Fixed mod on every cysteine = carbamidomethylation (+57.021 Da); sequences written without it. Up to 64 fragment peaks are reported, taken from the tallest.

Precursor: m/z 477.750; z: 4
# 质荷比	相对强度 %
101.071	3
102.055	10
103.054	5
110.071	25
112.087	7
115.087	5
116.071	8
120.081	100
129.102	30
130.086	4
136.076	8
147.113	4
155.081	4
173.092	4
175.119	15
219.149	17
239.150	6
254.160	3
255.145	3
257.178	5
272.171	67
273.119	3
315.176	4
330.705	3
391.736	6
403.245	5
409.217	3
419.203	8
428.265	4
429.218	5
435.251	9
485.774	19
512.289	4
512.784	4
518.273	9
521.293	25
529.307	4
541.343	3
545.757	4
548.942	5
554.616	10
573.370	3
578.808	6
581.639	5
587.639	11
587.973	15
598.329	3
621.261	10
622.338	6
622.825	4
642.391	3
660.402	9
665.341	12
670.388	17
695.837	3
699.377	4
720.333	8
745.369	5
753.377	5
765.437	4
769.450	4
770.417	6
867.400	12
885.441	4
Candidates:
  FVRFDSDATSPRKEPR, near certain, 99%
Calculated monoisotopic mass: 1906.9650 Da
Matched intensity: 63%
Bond coverage: 12 of 15
Observed mass: 1906.971 Da
Assigned peaks:
120.08,imm. F
272.17,y2
521.29,y9^2
485.77,y8^2
219.15,a2
175.12,y1
587.97,y15^3 M+1
665.34,b5
867.40,b7
587.64,y15^3
102.06,imm. E
554.62,y14^3
435.25,y7^2
518.27,internal VRFD
419.20,internal RFD
112.09,imm. R-NH3
578.81,y10^2
391.74,y6^2
753.38,y13^2
403.25,b3
765.44,y6-NH3
512.78,y9-NH3^2
173.09,internal AT
529.31,y4
512.29,y4-NH3
155.08,internal AT-H2O
255.15,y2-NH3
254.16,y2-H2O

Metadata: Source species: Homo sapiens. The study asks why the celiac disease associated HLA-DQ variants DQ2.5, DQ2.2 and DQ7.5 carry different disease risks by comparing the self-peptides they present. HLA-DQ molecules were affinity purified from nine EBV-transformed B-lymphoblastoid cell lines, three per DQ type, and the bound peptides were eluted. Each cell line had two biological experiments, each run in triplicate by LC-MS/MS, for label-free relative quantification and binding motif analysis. Conditions of this sample: strain: EBV-transformed B-lymphoblastoid cell line; material: cells; medium: RPMI with 10% fetal calf serum; extract: HLA-DQ bound peptides, anti-DQ affinity purification and acid elution; method: nano-LC C18, Q Exactive data-dependent acquisition, positive mode. Fragmentation type: HCD.